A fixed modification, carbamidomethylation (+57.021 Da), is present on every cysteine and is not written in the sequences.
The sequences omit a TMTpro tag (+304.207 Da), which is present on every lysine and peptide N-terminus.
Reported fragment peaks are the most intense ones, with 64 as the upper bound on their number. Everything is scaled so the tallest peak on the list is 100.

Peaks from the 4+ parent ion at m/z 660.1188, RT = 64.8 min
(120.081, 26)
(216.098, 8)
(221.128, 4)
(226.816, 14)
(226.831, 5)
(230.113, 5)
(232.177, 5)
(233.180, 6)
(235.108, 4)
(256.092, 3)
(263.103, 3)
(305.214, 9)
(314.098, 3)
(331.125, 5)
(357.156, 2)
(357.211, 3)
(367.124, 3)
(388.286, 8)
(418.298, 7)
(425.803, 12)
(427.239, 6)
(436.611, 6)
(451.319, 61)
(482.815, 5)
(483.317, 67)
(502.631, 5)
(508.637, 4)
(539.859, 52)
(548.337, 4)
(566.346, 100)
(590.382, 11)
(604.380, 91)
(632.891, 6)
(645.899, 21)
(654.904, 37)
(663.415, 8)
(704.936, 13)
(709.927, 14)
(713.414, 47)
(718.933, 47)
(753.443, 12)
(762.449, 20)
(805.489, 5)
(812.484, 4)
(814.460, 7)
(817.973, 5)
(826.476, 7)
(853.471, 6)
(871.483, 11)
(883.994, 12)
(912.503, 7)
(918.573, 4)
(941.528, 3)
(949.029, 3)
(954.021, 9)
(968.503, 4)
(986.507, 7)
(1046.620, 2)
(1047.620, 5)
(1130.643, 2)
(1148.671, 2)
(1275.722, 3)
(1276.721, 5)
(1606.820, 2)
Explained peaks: {"y1": 451.319, "y2": 566.346, "y3": 713.414, "y3^2": 357.211, "y4": 814.460, "y5": 871.483, "y6": 986.507, "b1": 418.298, "b2^2": 425.803, "b3^2": 483.317, "b4^2": 539.859, "b5^2": 604.380, "b6^2": 654.904, "b7^2": 718.933, "b8^2": 762.449, "b9^2": 826.476, "b10^2": 883.994, "b11^2": 912.503, "y2-H2O": 548.337, "y5-H2O": 853.471, "y5-H2O^2": 427.239, "y6-H2O": 968.503, "b6-H2O^2": 645.899, "b7-H2O^2": 709.927, "b8-H2O^2": 753.443, "b9-NH3^2": 817.973, "b12-H2O^2": 954.021, "internal QS": 216.098, "internal TQ": 230.113, "internal FD-CO": 235.108, "internal FD": 263.103, "internal SQD": 331.125, "F immonium": 120.081, "tag ion": 305.214}
Ranked matches:
1. LKDLETQSQDGTFDK, probability 99%
Formula: C97[13C]21H192N22[15N]6O38
Theoretical neutral mass: 2636.4479 Da
Error: -0.7 ppm
Intensity explained: 83%
Cleavages seen: 14 of 14
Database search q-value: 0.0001
Residues whose order the peaks leave open: none

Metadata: The digesting enzyme was trypsin. Instrument of acquisition: Orbitrap Fusion Lumos.